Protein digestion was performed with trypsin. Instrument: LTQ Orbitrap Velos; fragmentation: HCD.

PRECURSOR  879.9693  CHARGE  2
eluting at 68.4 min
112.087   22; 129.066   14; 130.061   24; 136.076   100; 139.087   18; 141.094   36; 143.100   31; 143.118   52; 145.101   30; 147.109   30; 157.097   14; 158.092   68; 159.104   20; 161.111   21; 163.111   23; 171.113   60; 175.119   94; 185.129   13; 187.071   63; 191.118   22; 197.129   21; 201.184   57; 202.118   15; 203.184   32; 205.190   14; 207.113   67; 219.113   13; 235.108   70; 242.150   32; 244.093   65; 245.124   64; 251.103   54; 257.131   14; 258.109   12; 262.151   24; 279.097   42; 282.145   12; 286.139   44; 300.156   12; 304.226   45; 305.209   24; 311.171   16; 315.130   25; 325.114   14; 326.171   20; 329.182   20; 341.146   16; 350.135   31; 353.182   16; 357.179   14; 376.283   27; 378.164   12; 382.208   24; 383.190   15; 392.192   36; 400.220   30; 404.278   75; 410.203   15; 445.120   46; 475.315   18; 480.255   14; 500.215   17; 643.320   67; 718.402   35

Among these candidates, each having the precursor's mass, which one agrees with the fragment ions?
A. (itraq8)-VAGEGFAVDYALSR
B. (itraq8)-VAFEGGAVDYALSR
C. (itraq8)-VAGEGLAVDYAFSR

C. Per candidate, the matched b and y ions number 5 for A, 4 for B and 7 for C.

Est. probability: 99%
Peaks accounted for: imm. Y = 136.076; y1 = 175.119; b1 = 404.278; y1-NH3 = 158.092; y5 = 643.320; int. GEG = 244.093; y2-NH3 = 245.124; int. AVD = 286.139; y3-NH3 = 392.192; b5 = 718.402; int. GLA = 242.150; int. DYA = 350.135; a1 = 376.283; int. AGEG = 315.130; cleaved tag = 305.209; y2 = 262.151; imm. R-NH3 = 112.087; b2 = 475.315; int. GEGL = 357.179; y4 = 480.255; int. VDY = 378.164; int. EGL-H2O = 282.145; int. EGL = 300.156; int. AGE = 258.109